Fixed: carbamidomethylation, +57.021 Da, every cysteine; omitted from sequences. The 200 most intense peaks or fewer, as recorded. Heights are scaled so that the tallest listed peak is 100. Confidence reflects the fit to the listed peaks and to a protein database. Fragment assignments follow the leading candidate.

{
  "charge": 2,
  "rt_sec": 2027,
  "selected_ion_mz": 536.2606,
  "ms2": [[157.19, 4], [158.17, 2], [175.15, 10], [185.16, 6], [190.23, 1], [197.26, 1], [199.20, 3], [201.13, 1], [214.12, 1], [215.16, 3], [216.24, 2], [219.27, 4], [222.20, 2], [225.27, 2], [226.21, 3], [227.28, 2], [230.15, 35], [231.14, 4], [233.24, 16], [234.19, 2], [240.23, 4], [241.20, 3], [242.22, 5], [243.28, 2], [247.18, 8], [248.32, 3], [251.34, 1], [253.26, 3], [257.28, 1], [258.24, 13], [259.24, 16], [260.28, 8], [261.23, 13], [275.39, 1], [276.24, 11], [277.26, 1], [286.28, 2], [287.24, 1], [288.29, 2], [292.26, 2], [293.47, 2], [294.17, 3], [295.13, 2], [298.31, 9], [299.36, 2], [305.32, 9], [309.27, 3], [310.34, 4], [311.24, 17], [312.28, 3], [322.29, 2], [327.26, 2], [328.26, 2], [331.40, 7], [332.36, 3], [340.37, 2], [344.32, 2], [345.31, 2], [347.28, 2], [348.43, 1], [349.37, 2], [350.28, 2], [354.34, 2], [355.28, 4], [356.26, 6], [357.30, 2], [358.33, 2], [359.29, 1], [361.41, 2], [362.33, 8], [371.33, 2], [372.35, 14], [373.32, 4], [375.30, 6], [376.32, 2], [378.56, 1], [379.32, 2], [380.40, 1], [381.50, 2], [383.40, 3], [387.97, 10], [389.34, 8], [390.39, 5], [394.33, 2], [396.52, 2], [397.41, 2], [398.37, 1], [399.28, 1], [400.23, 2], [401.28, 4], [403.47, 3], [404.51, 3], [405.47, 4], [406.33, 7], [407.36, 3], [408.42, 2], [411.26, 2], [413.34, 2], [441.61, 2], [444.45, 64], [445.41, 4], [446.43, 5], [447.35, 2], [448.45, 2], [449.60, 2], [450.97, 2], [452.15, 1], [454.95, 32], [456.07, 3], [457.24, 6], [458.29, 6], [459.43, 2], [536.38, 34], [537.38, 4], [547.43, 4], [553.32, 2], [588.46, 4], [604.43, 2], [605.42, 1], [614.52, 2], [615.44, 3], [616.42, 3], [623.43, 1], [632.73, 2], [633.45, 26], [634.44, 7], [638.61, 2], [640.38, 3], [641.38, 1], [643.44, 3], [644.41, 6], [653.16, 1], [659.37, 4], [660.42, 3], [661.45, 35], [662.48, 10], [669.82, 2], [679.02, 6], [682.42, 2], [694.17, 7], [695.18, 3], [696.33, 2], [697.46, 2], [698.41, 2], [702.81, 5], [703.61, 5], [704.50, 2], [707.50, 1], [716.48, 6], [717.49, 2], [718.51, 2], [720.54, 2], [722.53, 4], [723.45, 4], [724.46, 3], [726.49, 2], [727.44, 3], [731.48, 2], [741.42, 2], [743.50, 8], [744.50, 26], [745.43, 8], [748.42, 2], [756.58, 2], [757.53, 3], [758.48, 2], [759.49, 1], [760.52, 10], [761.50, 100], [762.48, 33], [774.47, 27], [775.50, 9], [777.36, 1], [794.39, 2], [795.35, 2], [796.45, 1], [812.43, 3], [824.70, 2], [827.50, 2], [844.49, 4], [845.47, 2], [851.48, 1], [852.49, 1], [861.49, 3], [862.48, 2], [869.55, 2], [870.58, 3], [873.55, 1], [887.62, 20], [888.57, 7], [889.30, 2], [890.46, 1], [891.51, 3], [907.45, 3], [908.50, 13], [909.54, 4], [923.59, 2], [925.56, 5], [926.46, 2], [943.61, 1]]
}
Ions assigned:
- y(3) +ALK, 331.40
- y(6) +NST, 633.45
- y(7) +Q, 761.50
- y(8) +M(+15.99), 908.50
- y(8)++, 454.95
- b(2) +YM(+15.99), 311.24
- b(4) +QN, 553.32
- b(5) +S, 640.38
- b(7) +TA, 812.43
- b(8) +L, 925.56
- y(6)-H2O, 615.44
- y(7)-H2O, 743.50
- y(7)-NH3, 744.50
- y(7)-H2O++, 372.35
- b(7)-H2O, 794.39
- b(8)-H2O, 907.45
- y(6) 13C, 634.44
- b(5) 13C, 641.38
- y(7)-NH3 13C, 745.43
- y(7) 13C, 762.48
- y(8) 13C, 909.54
- b(8) 13C, 926.46
Call: YM(+15.99)QNSTALK
Conf.: very strong
Also possible: none
Mods: oxidation on M2
Formula: C45H74N12O16S
Intensity explained: 29%
Species: Bdellovibrio bacteriovorus

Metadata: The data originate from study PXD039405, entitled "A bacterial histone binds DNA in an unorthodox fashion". Recorded for this sample: organism: Bdellovibrio bacteriovorus; material: cells; extract: sucrose gradient top fraction (soluble cytosolic proteins); method: LTQ Orbitrap Velos, CID, 120 min stepped gradient. The protein sample was treated with trypsin for digestion. Fragmentation technique: CID. Fragment tolerance: 0.5 m/z.